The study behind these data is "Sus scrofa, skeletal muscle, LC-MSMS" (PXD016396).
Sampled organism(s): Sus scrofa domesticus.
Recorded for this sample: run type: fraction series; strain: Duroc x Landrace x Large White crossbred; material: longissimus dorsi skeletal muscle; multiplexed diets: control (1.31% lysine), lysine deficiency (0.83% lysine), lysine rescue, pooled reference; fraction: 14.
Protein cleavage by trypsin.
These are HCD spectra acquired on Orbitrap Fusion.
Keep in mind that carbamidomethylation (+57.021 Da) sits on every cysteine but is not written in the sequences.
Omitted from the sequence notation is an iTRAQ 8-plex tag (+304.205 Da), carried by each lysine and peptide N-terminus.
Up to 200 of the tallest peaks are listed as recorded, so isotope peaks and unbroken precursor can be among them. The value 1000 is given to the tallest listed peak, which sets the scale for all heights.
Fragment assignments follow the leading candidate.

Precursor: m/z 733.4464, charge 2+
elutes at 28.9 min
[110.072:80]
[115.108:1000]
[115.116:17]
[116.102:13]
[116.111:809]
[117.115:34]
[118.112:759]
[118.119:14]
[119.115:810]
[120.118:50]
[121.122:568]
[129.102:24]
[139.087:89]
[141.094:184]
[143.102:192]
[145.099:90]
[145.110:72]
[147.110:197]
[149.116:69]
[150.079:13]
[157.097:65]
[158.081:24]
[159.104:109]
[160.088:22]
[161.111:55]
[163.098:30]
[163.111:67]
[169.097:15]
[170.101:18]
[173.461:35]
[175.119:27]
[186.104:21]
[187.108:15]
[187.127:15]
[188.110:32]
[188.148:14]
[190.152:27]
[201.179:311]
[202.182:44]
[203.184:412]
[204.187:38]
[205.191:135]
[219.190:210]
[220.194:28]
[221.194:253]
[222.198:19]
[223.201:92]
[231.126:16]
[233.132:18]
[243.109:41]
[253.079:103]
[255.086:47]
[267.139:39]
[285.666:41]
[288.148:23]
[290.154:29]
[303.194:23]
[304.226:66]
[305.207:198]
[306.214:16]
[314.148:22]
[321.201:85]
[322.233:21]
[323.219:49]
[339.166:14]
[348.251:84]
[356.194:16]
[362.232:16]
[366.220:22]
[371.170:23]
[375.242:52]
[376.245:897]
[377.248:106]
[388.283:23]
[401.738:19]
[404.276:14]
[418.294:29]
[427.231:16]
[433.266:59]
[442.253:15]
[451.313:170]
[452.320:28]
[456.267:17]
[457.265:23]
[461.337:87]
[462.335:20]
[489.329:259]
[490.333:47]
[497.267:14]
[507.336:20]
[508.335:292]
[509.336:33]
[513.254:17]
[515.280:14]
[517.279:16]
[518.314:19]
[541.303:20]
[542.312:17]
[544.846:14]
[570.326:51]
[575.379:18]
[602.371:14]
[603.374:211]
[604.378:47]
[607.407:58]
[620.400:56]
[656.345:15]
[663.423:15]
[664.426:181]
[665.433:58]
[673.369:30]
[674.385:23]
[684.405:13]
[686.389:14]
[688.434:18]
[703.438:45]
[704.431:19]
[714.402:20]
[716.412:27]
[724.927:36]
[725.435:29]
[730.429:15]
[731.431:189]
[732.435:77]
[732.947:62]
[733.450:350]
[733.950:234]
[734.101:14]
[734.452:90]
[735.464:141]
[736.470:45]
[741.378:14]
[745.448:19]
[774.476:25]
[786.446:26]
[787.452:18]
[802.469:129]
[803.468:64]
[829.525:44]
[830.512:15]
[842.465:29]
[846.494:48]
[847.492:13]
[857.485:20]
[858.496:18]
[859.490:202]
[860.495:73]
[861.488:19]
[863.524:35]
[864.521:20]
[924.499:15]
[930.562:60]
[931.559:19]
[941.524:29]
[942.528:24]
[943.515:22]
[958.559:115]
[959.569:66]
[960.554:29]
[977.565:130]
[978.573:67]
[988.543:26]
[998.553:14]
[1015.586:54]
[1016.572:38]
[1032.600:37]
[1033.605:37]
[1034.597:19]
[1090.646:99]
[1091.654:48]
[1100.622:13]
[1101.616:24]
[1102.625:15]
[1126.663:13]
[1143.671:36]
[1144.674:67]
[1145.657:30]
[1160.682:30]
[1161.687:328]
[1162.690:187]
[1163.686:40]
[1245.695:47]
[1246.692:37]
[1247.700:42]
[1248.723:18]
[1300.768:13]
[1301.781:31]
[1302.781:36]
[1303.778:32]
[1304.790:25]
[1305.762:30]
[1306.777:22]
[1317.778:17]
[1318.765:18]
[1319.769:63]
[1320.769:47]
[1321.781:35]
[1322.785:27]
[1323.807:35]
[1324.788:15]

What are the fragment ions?
115.108: reporter
115.116: reporter
116.102: reporter
116.111: reporter
117.115: reporter
118.112: reporter
118.119: reporter
119.115: reporter
120.118: reporter
121.122: reporter
129.102: int(GV-28)
157.097: int(GV)
243.109: int(NQ)
348.251: a1
356.194: int(INQ)
376.245: b1
377.248: b1 isotope
427.231: int(INQA)
451.313: y1
452.320: y1 isotope
461.337: a2
489.329: b2
490.333: b2 isotope
508.335: y2
509.336: y2 isotope
575.379: a3
603.374: b3
604.378: b3 isotope
607.407: y3
664.426: y4
665.433: y4 isotope
703.438: a4
714.402: b4-17
724.927: prec-17(2+)
725.435: prec-17(2+) isotope
731.431: b4
732.435: b4 isotope
733.450: prec(2+)
733.950: prec(2+) isotope
734.452: prec(2+) 2nd isotope
735.464: y5
736.470: y5 isotope
774.476: a5
802.469: b5
803.468: b5 isotope
842.465: b6-17
846.494: y6-17
847.492: y6-17 isotope
859.490: b6
860.495: b6 isotope
863.524: y6
864.521: y6 isotope
930.562: a7
931.559: a7 isotope
941.524: b7-17
942.528: b7-17 isotope
958.559: b7
959.569: b7 isotope
977.565: y7
978.573: y7 isotope
998.553: b8-17
1015.586: b8
1090.646: y8
1091.654: y8 isotope

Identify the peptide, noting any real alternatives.
AINQAGVGK, probability 0.99

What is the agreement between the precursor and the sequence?
The expected m/z is 733.4510, making the error -6.2 ppm.

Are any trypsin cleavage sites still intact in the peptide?
The peptide contains none.